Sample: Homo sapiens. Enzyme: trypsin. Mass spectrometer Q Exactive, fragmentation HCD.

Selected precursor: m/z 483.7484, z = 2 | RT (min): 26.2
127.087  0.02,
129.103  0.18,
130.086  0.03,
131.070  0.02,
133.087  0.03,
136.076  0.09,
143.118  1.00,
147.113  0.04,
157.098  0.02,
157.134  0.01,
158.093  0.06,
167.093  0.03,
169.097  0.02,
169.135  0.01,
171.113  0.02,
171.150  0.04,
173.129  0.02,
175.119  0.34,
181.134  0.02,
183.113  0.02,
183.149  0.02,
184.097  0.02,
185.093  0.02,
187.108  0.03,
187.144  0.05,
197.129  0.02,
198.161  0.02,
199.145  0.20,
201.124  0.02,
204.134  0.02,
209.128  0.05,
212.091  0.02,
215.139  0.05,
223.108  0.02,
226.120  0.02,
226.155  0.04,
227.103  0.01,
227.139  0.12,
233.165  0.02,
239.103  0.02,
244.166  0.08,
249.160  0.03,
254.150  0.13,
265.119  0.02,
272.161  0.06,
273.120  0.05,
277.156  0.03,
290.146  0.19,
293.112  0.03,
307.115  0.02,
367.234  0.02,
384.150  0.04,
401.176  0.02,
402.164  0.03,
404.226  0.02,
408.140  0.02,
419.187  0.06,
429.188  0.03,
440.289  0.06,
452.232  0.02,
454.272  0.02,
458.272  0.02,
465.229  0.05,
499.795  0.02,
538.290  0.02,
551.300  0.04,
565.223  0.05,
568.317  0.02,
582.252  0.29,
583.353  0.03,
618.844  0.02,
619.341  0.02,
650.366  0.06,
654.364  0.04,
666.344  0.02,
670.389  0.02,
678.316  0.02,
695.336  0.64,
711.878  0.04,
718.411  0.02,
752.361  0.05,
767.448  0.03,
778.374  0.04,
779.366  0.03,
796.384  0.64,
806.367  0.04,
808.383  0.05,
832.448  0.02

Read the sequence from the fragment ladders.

Precursor: m/z 483.7484; charge: 2+; neutral mass: 965.482 Da.

Take water plus a proton (19.018) as the start and read the y series from the C-terminus:
y1 175.119: +156.101 = R
y2 290.146: +115.027 = D
y3 419.187: +129.041 = E
y4 582.252: +163.065 = Y
y5 695.336: +113.084 = L/I
y6 796.384: +101.048 = T
The whole peptide (MH+) lies 170.11 above the last y ion, matching L/I with the terminal +57.02

b series, N-terminal residue first, counted from a proton (1.007):
b1 171.113: +170.106 = L/I with the terminal +57.02
b2 272.161: +101.048 = T

[Carbamidomethyl]-ITLYEDR, calculated mass 965.482 Da, is the peptide that was matched. Note that the steps do not separate L from I.

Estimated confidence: probable
Peak labels: {"136.076": "imm Y", "143.118": "a1", "158.093": "y1-NH3", "171.113": "b1", "175.119": "y1", "187.144": "int TL-CO", "197.129": "int TL-H2O", "215.139": "int TL", "244.166": "a2", "249.160": "int LY-CO", "254.150": "b2-H2O", "265.119": "int YE-CO", "272.161": "b2", "273.120": "y2-NH3", "277.156": "int LY", "290.146": "y2", "293.112": "int YE", "367.234": "b3-H2O", "401.176": "y3-H2O", "402.164": "y3-NH3", "408.140": "int YED", "419.187": "y3", "565.223": "y4-NH3", "582.252": "y4", "678.316": "y5-NH3", "695.336": "y5", "778.374": "y6-H2O", "796.384": "y6"}